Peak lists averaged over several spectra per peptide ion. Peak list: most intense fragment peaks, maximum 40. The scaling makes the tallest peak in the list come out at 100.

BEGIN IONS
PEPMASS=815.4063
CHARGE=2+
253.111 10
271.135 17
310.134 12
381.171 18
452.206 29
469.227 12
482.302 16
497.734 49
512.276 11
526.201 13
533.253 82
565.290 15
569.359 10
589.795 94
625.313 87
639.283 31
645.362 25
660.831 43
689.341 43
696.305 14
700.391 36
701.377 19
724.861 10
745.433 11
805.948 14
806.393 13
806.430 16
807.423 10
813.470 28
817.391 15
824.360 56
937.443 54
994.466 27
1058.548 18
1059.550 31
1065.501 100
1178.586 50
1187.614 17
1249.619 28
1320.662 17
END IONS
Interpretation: HMEQLGQLGAIAAGAY
Match probability: 99%
Close rivals: nothing close
Modifications: none | Elemental formula: C71H112N20O22S | Monoisotopic mass: 1628.7981 Da | Cleavages seen: 12 of 15 | Order not shown by the fragments: H1-Q4
Marked peaks:
253.111,y2
310.134,y3
381.171,y4
452.206,y5
565.290,y6
806.430,y9
526.201,b4
639.283,b5
696.305,b6
824.360,b7
937.443,b8
469.227,b8^2
994.466,b9
497.734,b9^2
1065.501,b10
533.253,b10^2
1178.586,b11
589.795,b11^2
1249.619,b12
625.313,b12^2
1320.662,b13
660.831,b13^2
689.341,b14^2
724.861,b15^2
806.393,precursor-H2O^2
271.135,internal AAGA
807.423,y9 13C

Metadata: The sample was taken from Zea mays. Fragmentation was carried out by CID.